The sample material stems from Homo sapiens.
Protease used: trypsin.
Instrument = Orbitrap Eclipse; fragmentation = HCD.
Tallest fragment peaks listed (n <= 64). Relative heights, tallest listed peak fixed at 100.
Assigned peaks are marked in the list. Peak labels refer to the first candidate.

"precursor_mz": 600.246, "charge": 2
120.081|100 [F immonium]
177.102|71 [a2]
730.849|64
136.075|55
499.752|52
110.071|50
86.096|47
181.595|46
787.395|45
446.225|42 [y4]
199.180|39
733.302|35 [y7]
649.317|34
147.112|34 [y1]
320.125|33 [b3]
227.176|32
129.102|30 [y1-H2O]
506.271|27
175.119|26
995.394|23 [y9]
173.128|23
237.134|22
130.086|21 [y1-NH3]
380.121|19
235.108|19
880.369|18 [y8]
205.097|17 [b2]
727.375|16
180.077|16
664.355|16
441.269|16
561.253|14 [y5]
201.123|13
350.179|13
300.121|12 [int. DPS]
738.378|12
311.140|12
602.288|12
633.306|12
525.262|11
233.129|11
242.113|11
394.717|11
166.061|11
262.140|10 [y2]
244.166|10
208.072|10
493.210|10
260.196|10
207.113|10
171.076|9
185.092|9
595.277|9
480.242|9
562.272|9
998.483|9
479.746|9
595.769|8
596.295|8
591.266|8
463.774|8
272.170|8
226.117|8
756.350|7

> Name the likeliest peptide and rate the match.
GFDFGDDPSDK [99%]

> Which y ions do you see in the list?
y1, y2, y4, y5, y7, y8 and y9.